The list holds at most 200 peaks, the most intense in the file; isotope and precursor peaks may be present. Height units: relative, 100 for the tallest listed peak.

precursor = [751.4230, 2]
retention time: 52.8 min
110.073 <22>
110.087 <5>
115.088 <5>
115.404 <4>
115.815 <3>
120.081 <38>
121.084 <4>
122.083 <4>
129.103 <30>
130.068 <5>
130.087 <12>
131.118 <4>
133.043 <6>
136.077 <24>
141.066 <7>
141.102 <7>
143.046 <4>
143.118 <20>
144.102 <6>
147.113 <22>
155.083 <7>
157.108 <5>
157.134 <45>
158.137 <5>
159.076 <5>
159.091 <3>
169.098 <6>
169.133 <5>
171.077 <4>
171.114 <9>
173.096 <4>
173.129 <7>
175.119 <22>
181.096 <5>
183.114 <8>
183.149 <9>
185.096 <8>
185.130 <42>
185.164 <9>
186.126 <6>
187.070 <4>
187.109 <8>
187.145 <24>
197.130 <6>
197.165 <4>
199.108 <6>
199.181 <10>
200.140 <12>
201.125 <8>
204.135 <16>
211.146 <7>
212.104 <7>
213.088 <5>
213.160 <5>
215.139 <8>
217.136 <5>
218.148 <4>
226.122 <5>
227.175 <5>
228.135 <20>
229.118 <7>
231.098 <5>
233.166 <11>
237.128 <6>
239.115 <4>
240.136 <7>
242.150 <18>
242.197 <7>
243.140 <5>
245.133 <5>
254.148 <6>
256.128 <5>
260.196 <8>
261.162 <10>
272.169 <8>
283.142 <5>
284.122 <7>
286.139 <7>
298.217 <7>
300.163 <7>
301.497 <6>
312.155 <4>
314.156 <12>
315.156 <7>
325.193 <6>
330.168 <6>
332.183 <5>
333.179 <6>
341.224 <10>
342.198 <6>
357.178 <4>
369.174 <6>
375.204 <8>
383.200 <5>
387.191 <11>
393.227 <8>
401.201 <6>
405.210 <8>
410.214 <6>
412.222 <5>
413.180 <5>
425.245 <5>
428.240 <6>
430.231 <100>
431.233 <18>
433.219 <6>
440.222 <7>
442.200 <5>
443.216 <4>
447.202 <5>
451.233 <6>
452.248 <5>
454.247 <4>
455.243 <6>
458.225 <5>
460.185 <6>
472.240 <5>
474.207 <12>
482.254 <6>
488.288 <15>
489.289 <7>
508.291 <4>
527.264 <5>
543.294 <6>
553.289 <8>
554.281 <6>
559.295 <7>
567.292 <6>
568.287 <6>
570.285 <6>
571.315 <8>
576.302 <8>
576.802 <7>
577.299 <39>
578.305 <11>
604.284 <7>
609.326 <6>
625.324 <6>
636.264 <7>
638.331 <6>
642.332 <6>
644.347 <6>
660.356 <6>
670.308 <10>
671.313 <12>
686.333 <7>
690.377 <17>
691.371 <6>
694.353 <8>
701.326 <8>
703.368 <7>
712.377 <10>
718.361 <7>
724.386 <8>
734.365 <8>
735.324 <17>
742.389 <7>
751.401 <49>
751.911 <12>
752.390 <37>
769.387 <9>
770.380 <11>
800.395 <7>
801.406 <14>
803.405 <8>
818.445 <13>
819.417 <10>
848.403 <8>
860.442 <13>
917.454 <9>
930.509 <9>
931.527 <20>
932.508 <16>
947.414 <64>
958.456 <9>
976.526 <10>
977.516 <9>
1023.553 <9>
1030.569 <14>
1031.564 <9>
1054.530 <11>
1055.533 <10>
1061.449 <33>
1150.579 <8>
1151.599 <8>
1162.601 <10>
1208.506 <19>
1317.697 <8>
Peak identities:
imm. F 120.08
imm. F 13C 121.08
y1-H2O 129.10
y1-NH3 130.09
y1 147.11
a2 157.13
a2 13C 158.14
b2 185.13
b3 242.15
internal TEV-H2O 312.16
b4-H2O 325.19
internal TEV 330.17
y2 333.18
internal GTEV 387.19
internal LGTE 401.20
y3-H2O 412.22
y3 430.23
y3 13C 431.23
b5 472.24
b6-H2O 553.29
y4-H2O 559.30
b6 571.32
y4 577.30
y4 13C 578.31
y5 690.38
y6-NH3 801.41
y6 818.45
y7 931.53
y11 1317.70
Sequence: ALGTEVIQLFPE[+57.0215]K 75%

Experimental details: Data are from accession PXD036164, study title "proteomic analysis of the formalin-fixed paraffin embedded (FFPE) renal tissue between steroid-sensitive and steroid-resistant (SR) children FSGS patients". The material is from Homo sapiens. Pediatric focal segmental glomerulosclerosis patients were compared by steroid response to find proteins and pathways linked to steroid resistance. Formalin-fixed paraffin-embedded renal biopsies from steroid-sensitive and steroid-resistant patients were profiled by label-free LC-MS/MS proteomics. The sample: material: kidney biopsy, formalin-fixed paraffin-embedded; clinical group: focal segmental glomerulosclerosis (children). The digesting enzyme was trypsin. Recorded with HCD fragmentation (instrument: Q Exactive HF).